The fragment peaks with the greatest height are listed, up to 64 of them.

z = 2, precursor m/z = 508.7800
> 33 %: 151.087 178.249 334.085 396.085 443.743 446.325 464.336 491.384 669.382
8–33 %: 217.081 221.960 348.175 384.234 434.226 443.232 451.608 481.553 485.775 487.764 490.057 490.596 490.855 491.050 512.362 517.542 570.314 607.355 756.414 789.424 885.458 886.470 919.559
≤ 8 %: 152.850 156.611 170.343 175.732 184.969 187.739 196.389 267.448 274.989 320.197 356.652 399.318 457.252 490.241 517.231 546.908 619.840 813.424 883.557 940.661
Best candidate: NLRWVSEL 0.99
Chemical formula: C46H73N13O13
Monoisotopic mass: 1015.5451 Da
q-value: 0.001
Source protein: Pericentriolar material 1 protein (PCM1, Q15154)
Protein positions: 983-990
Organism: Homo sapiens
Precursor neutral mass: 1015.545 Da
Order not fixed by the main ion series: N1-L2
Peaks accounted for:
348.175,y3
384.234,b3
434.226,b7-H2O^2+
443.232,b7^2+
570.314,b4
669.382,b5
756.414,b6
789.424,y6
885.458,b7

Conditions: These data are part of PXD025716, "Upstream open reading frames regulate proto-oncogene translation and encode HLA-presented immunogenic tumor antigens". Organism of origin: Homo sapiens. The peptides were not produced by a protease digestion step. How were the ions fragmented? By CID.